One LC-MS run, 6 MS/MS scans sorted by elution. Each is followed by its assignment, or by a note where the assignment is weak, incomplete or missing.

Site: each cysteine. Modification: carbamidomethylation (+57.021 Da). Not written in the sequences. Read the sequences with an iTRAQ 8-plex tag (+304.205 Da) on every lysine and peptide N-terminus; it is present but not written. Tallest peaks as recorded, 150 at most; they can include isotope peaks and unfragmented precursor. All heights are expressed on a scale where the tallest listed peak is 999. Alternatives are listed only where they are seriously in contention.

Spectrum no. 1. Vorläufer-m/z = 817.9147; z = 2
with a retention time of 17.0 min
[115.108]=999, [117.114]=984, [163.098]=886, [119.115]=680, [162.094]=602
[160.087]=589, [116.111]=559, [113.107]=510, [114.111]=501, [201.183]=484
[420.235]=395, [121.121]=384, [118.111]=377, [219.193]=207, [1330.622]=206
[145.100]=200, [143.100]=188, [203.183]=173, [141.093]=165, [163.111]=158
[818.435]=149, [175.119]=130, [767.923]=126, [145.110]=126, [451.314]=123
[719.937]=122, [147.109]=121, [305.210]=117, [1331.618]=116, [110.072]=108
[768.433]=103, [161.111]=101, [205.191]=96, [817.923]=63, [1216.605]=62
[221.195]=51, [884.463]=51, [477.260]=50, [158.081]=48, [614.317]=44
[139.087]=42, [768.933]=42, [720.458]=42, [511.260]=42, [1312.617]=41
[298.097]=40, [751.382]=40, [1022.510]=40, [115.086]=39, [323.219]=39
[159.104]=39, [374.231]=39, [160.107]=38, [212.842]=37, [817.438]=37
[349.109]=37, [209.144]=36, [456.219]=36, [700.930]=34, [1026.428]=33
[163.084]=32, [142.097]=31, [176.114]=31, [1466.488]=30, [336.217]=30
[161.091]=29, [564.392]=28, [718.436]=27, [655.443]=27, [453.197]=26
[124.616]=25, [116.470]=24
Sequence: DGHHCCLK, favoured, 80%
Annotation:
- y1, 451.314
- y2, 564.392
- y4, 884.463
- y5++, 511.260
- b1, 420.235
- b2, 477.260
- b3, 614.317
- b4, 751.382
- imm H, 110.072
- tag ion, 305.210
- reporter ion, 113.107
- reporter ion, 114.111
- reporter ion, 115.108
- reporter ion, 116.111
- reporter ion, 117.114
- reporter ion, 118.111
- reporter ion, 119.115
- reporter ion, 121.121

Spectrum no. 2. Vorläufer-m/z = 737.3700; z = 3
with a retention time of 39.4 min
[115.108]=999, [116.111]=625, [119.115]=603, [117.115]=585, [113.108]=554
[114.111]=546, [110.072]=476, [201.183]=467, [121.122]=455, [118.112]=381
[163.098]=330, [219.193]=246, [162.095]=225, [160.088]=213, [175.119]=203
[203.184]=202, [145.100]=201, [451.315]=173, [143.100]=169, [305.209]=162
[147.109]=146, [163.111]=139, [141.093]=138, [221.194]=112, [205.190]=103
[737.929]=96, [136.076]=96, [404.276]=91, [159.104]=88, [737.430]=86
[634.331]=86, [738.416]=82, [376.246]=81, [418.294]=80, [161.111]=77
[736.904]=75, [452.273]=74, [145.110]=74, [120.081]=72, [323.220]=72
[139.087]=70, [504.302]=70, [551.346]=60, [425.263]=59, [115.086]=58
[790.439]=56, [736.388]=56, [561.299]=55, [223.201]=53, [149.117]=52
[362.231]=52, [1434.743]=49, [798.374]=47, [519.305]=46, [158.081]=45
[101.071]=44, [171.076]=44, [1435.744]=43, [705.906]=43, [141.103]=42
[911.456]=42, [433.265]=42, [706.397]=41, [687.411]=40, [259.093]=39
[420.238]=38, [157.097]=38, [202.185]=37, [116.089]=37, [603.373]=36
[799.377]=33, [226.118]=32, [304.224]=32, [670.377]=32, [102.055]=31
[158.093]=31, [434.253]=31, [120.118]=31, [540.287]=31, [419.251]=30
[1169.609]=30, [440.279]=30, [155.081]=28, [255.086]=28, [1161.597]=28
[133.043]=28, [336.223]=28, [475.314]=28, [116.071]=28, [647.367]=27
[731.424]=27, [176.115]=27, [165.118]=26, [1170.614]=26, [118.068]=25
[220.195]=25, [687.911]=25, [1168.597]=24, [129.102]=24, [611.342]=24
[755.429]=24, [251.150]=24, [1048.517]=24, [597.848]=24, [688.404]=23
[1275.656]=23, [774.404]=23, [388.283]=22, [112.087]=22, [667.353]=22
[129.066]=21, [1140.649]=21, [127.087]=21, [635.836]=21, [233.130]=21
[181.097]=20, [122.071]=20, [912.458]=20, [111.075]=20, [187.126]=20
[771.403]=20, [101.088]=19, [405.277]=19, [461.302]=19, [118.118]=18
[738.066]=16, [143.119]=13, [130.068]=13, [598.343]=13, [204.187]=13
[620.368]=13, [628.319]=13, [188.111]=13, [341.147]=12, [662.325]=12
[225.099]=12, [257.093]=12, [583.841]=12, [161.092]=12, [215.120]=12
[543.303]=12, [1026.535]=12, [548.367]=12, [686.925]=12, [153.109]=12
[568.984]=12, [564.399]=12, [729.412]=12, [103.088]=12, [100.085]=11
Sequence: AQVQLDSDHLEEDIHR selected as M+1, favoured, 75%
Annotation:
- y1, 175.119
- y3, 425.263
- y4, 540.287
- y6, 798.374
- y7, 911.456
- y8, 1048.517
- b1, 376.246
- b2, 504.302
- b3, 603.373
- b4, 731.424
- b8, 1161.597
- y1-NH3, 158.093
- imm Q, 101.071
- imm E, 102.055
- imm H, 110.072
- imm R-NH3, 112.087
- tag ion, 305.209
- reporter ion, 113.108
- reporter ion, 114.111
- reporter ion, 115.108
- reporter ion, 116.111
- reporter ion, 117.115
- reporter ion, 118.112
- reporter ion, 118.118
- reporter ion, 119.115
- reporter ion, 120.118
- reporter ion, 121.122
- imm H isotope, 111.075
- y6 isotope, 799.377
- y7 isotope, 912.458

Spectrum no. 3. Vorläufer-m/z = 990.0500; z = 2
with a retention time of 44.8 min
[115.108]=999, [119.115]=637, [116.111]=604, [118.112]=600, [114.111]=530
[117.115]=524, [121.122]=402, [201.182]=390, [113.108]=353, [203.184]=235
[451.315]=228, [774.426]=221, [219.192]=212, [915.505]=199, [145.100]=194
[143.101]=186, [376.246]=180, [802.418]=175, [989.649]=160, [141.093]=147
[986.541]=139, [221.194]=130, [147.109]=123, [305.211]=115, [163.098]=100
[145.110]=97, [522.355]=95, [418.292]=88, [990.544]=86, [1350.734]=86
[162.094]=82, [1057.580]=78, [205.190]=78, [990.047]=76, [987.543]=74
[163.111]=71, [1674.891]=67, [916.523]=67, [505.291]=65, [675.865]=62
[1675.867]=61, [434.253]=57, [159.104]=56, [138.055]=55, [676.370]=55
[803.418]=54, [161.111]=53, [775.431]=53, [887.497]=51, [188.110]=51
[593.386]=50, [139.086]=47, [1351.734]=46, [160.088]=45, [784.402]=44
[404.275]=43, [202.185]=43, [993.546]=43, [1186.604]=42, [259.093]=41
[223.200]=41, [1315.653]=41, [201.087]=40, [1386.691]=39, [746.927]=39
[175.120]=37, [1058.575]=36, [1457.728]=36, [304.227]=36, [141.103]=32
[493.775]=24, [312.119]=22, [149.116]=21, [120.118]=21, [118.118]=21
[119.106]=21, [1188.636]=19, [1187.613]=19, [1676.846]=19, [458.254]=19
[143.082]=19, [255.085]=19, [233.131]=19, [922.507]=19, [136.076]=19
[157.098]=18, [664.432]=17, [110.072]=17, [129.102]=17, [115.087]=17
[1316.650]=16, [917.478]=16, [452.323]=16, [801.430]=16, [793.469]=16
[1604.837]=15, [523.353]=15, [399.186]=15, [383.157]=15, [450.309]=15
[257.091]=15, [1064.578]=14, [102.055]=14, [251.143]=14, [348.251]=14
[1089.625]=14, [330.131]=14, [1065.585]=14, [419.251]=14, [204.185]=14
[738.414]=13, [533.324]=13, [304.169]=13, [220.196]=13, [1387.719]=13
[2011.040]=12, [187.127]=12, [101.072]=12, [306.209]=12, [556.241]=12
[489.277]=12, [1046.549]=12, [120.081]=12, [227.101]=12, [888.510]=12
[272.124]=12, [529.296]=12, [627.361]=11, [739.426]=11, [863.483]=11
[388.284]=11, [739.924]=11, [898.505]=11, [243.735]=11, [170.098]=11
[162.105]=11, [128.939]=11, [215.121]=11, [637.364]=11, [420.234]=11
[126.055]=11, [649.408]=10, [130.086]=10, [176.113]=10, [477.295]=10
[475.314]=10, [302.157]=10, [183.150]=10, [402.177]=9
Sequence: AED[-18.0106]SLLAAEEAAAK, favoured, 75%; or AEDS[-18.0106]LLAAEEAAAK, outside chance, 10%
Positional isomers that this scan does not fully resolve.
Taxon: Homo sapiens
Annotation (top candidate):
- y1, 451.315
- y2, 522.355
- y3, 593.386
- y4, 664.432
- y5, 793.469
- y6, 922.507
- y7, 993.546
- y8, 1064.578
- b1, 376.246
- b2, 505.291
- b5, 802.418
- b6, 915.505
- b7, 986.541
- b8, 1057.580
- b9, 1186.604
- b10, 1315.653
- b11, 1386.691
- b12, 1457.728
- y10-NH3++, 637.364
- b5-H2O, 784.402
- a1, 348.251
- a2, 477.295
- a5, 774.426
- p++, 990.047
- int AAE, 272.124
- imm E, 102.055
- tag ion, 305.211
- reporter ion, 113.108
- reporter ion, 114.111
- reporter ion, 115.108
- reporter ion, 116.111
- reporter ion, 117.115
- reporter ion, 118.112
- reporter ion, 118.118
- reporter ion, 119.106
- reporter ion, 119.115
- reporter ion, 120.118
- reporter ion, 121.122
- y1 isotope, 452.323
- y2 isotope, 523.353
- a5 isotope, 775.431
- b5 isotope, 803.418
- b7 isotope, 987.543
- p++ isotope, 990.544
- b8 isotope, 1058.575
- y8 isotope, 1065.585
- b9 isotope, 1187.613
- b10 isotope, 1316.650

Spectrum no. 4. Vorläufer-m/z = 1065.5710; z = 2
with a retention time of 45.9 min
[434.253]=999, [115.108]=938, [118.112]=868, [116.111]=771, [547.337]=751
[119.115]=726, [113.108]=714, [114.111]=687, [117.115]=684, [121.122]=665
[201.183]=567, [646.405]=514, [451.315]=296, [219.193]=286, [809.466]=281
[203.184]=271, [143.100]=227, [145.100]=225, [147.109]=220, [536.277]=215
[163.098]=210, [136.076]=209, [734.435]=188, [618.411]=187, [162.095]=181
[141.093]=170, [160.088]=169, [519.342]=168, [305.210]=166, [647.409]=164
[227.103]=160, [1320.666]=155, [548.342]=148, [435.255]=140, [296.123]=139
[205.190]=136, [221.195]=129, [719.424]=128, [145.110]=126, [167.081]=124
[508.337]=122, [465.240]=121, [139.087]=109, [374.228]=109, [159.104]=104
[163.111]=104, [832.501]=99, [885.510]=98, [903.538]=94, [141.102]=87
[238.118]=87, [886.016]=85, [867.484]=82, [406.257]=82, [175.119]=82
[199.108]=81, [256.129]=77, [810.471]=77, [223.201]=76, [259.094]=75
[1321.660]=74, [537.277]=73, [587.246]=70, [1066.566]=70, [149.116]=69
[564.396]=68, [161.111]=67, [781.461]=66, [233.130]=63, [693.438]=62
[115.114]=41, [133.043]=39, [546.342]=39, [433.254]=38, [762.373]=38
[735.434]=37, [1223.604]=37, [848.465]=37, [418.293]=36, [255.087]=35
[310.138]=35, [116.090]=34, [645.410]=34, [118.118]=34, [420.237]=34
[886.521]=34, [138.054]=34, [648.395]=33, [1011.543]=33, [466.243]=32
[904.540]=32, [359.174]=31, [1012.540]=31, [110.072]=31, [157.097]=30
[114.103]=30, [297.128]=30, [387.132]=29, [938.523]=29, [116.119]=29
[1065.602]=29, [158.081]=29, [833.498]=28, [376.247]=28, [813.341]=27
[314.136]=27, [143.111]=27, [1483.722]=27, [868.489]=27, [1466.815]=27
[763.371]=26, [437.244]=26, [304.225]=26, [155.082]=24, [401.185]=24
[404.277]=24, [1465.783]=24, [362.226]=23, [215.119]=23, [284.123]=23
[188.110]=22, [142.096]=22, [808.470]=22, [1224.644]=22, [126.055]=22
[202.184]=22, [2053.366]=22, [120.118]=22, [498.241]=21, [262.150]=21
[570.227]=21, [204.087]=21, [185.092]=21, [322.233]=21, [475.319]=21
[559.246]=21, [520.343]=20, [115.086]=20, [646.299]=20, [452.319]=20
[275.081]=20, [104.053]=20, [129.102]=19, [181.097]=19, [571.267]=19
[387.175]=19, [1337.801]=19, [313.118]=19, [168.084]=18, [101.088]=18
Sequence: ELVYPPDYNPEGK selected as M+1, secure, 99%
Matched intensity: 60%; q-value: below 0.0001; Taxon: Homo sapiens
Annotation:
- y1, 451.315
- y2, 508.337
- y4, 734.435
- y5, 848.465
- y6, 1011.543
- y8, 1223.604
- y9, 1320.666
- y10, 1483.722
- b1, 434.253
- b2, 547.337
- b3, 646.405
- b4, 809.466
- a1, 406.257
- a2, 519.342
- a3, 618.411
- int PEG, 284.123
- int PPD, 310.138
- int PPDYN, 587.246
- imm Y, 136.076
- tag ion, 305.210
- reporter ion, 113.108
- reporter ion, 114.103
- reporter ion, 114.111
- reporter ion, 115.108
- reporter ion, 115.114
- reporter ion, 116.111
- reporter ion, 116.119
- reporter ion, 117.115
- reporter ion, 118.112
- reporter ion, 118.118
- reporter ion, 119.115
- reporter ion, 120.118
- reporter ion, 121.122
- b1 isotope, 435.255
- y1 isotope, 452.319
- a2 isotope, 520.343
- b2 isotope, 548.342
- b3 isotope, 647.409
- y4 isotope, 735.434
- b4 isotope, 810.471
- y6 isotope, 1012.540
- y9 isotope, 1321.660

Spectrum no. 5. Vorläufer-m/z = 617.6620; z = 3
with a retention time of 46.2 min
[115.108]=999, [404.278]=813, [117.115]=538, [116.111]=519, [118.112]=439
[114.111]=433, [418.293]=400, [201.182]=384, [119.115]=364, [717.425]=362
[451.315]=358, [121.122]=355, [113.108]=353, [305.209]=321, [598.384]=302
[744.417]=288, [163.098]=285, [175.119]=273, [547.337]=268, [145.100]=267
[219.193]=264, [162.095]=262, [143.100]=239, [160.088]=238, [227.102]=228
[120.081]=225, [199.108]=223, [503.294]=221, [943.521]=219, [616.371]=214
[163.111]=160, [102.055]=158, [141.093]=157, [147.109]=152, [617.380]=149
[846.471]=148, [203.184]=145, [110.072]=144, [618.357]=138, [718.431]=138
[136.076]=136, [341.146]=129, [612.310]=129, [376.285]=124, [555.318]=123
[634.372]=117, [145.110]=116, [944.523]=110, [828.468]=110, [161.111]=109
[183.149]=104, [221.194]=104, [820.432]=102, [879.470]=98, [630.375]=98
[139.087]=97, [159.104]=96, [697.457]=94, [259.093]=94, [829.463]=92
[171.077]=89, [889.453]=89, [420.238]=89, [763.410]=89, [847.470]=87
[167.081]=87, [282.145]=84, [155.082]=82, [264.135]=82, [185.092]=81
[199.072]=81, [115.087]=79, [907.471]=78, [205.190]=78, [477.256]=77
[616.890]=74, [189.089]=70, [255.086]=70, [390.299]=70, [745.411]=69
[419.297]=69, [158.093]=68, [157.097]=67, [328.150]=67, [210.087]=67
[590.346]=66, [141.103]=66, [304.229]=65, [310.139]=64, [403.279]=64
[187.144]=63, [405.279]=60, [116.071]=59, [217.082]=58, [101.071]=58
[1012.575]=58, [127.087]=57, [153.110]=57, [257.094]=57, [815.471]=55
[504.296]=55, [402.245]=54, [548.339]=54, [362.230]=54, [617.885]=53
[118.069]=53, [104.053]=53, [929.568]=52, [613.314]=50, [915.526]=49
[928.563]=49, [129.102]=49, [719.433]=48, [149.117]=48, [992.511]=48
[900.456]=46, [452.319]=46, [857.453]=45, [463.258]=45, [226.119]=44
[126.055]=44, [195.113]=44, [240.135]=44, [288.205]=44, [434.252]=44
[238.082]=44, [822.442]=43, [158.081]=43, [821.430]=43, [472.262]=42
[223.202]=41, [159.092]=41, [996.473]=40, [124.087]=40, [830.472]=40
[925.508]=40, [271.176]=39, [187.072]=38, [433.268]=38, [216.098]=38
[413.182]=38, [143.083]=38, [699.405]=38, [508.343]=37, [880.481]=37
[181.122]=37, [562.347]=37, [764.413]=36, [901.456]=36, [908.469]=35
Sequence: LESEGSPETLTNLR selected as M+1, secure, 99%
Matched intensity: 42%; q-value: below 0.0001; Taxon: Homo sapiens
Annotation:
- y1, 175.119
- y2, 288.205
- y3, 402.245
- y4, 503.294
- y6, 717.425
- y7, 846.471
- y8, 943.521
- y8++, 472.262
- b1, 418.293
- b2, 547.337
- b3, 634.372
- b4, 763.410
- b5, 820.432
- b6, 907.471
- y1-NH3, 158.093
- y2-NH3, 271.176
- y6-H2O, 699.405
- y7-H2O, 828.468
- y8-H2O, 925.508
- y8-H2O++, 463.258
- b4-H2O, 745.411
- b6-H2O, 889.453
- a1, 390.299
- a6, 879.470
- int PET-H2O, 310.139
- int PET, 328.150
- imm E, 102.055
- reporter ion, 113.108
- reporter ion, 114.111
- reporter ion, 115.108
- reporter ion, 116.111
- reporter ion, 117.115
- reporter ion, 118.112
- reporter ion, 119.115
- reporter ion, 121.122
- b1 isotope, 419.297
- y4 isotope, 504.296
- b2 isotope, 548.339
- y6 isotope, 718.431
- y6 2nd isotope, 719.433
- b4 isotope, 764.413
- b5 isotope, 821.430
- y7 isotope, 847.470
- a6 isotope, 880.481
- b6 isotope, 908.469
- y8 isotope, 944.523

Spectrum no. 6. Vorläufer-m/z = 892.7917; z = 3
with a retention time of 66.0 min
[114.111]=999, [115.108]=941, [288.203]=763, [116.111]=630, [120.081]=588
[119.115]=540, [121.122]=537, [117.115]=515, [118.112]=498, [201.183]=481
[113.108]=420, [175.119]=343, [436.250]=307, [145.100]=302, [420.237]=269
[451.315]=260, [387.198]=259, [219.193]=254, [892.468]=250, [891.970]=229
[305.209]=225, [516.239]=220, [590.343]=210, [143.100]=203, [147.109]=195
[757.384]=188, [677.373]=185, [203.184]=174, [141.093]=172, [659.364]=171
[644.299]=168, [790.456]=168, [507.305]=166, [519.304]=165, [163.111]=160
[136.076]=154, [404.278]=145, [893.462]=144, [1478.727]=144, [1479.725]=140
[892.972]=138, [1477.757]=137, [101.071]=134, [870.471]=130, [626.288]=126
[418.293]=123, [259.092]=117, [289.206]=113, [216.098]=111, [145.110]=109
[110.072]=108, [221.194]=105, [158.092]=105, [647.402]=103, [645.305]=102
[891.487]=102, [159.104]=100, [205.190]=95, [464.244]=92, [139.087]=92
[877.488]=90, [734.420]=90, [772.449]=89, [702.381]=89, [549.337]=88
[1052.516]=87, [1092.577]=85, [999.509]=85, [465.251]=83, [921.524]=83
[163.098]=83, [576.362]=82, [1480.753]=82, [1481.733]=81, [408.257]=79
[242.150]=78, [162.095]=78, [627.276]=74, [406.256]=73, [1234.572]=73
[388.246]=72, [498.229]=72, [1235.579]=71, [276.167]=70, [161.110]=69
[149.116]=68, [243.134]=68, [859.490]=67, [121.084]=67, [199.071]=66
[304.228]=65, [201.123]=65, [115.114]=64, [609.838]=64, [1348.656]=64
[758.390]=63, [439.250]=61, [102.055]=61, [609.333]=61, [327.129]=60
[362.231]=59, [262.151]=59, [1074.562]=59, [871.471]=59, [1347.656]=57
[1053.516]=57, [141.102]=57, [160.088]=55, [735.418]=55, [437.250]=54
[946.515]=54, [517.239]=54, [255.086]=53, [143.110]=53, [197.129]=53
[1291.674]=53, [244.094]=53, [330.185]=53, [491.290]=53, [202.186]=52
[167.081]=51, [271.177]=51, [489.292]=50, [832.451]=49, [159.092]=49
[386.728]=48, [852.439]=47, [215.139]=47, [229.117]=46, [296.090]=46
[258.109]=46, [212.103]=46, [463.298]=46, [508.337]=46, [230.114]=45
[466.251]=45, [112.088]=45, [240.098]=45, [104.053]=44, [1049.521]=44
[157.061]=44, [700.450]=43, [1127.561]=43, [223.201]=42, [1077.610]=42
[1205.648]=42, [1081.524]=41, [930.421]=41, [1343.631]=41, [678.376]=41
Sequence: DVASLSSQLQDTQELLQEE[-18.0106]TR, favoured, 70%; or DVASLSSQLQDTQELLQE[-18.0106]ETR, outside chance, 15%
Positional isomers that this scan does not fully resolve.
Taxon: Homo sapiens
Annotation (top candidate):
- y1, 175.119
- y2, 276.167
- y3, 387.198
- y4, 516.239
- y5, 644.299
- y6, 757.384
- y7, 870.471
- y8, 999.509
- y9, 1127.561
- y11, 1343.631
- b1, 420.237
- b2, 519.304
- b3, 590.343
- b4, 677.373
- b5, 790.456
- b6, 877.488
- b8, 1092.577
- b9, 1205.648
- y1-NH3, 158.092
- y4-H2O, 498.229
- y5-H2O, 626.288
- y5-NH3, 627.276
- b4-H2O, 659.364
- b5-H2O, 772.449
- b6-H2O, 859.490
- b7-H2O, 946.515
- b8-H2O, 1074.562
- imm Q, 101.071
- imm E, 102.055
- imm R-NH3, 112.088
- tag ion, 305.209
- reporter ion, 113.108
- reporter ion, 114.111
- reporter ion, 115.108
- reporter ion, 115.114
- reporter ion, 116.111
- reporter ion, 117.115
- reporter ion, 118.112
- reporter ion, 119.115
- reporter ion, 121.122
- y4 isotope, 517.239
- y5 isotope, 645.305
- b4 isotope, 678.376
- y6 isotope, 758.390
- y7 isotope, 871.471

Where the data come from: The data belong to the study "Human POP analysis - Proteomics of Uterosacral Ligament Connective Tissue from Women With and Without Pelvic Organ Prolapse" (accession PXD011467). Sample species: Homo sapiens. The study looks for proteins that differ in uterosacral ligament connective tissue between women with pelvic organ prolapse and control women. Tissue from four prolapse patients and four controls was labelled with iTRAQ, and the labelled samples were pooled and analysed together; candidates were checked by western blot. Sample details: material: uterosacral ligament connective tissue. Protein cleavage by trypsin. Source instrument: Q Exactive.